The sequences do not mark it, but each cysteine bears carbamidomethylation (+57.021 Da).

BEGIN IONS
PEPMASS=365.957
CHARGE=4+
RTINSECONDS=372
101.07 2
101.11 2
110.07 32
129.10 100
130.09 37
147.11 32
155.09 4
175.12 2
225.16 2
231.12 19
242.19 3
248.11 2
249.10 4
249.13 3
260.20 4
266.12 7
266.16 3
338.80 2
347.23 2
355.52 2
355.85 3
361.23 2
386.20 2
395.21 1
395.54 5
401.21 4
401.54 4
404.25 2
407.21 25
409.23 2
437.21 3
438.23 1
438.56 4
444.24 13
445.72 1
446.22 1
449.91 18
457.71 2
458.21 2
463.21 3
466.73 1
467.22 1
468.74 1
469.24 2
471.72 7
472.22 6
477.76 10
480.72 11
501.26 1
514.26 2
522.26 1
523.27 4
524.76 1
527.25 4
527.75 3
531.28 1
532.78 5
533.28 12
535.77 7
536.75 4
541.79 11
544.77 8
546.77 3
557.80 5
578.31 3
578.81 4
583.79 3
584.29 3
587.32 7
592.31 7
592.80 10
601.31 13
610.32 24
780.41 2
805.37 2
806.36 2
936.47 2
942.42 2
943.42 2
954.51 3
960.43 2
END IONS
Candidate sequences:
  IKHQHREQGSIK | 99%
Backbone bonds with an ion: 9 of 11
Taxon: Homo sapiens
Neutral mass: 1459.799 Da
Fragment annotation:
101.07  Q immonium
101.11  K immonium
110.07  H immonium
129.10  y1-H2O
130.09  y1-NH3
147.11  y1
225.16  b2-NH3
242.19  b2
260.20  y2
266.12  int HQ
266.16  int KH
347.23  y3
361.23  b3-H2O
386.20  int QGSI
401.21  b10+++
404.25  y4
407.21  y10+++
409.23  y7++
449.91  y11+++
469.24  y8-NH3++
477.76  y8++
531.28  int KHQH
532.78  y9-H2O++
533.28  y9-NH3++
541.79  y9++
557.80  b9++
592.31  b10-H2O++
592.80  b10-NH3++
601.31  b10++
610.32  y10++
954.51  y8

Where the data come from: Organism of origin: Homo sapiens. Conditions of this sample: material: ejaculated spermatozoa. The protein sample was treated with trypsin for digestion. Fragmentation type: HCD.